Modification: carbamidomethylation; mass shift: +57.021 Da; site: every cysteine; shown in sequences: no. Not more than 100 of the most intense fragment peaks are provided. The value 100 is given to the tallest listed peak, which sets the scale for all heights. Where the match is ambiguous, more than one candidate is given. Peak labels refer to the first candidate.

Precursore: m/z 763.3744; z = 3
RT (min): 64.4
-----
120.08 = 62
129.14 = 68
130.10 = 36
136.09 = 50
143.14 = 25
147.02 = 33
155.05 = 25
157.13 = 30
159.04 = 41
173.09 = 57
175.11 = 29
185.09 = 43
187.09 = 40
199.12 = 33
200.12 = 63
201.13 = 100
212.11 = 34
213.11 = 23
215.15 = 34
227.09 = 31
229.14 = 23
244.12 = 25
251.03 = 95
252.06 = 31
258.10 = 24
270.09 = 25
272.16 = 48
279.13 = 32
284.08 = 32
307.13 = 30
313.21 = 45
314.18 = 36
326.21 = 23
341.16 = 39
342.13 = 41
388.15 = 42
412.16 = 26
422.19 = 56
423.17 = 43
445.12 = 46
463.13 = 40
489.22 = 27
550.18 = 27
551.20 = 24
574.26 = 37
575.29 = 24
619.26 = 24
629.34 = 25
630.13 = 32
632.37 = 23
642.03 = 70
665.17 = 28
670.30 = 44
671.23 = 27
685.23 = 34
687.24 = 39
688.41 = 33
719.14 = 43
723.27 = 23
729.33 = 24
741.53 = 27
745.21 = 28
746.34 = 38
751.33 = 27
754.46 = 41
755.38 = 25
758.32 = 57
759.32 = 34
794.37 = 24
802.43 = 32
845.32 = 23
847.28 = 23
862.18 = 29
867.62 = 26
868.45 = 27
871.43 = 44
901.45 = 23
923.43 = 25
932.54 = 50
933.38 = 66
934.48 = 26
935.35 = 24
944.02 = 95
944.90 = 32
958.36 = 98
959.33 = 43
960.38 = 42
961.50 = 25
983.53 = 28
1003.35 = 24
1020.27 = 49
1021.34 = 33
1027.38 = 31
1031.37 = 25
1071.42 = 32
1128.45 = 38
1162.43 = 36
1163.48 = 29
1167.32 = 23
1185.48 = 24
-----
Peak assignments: {"y1": 147.02, "y5": 719.14, "y6": 847.28, "y9": 1162.43, "y16^2": 944.02, "b2": 201.13, "b10": 1027.38, "b13^2": 665.17, "b19^2": 1071.42, "y1-H2O": 129.14, "y2-NH3": 258.10, "b3-H2O": 270.09, "a2": 173.09, "imm W": 159.04, "y9 13C": 1163.48}
Best candidate: AESNPNAELTVSDLQEWEKK, probability 90%
Modifications: none
Molecular formula: C98H154N26O37
Precursor error: +2.0 ppm
Intensity explained: 18%
Bonds covered: 8 of 19
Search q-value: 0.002
Source protein: Cyclase (A0A913XEX0)
Taxon: Exaiptasia diaphana

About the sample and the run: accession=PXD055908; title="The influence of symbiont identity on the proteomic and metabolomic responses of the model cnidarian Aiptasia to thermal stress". The sample originates from Exaiptasia diaphana. Sample conditions: material: host tissue fraction (symbionts removed). Protease used: trypsin. Mass spectrometer: Orbitrap Fusion Lumos. Fragmentation method: HCD. Fragment masses are of low resolution, good to about 0.5 m/z.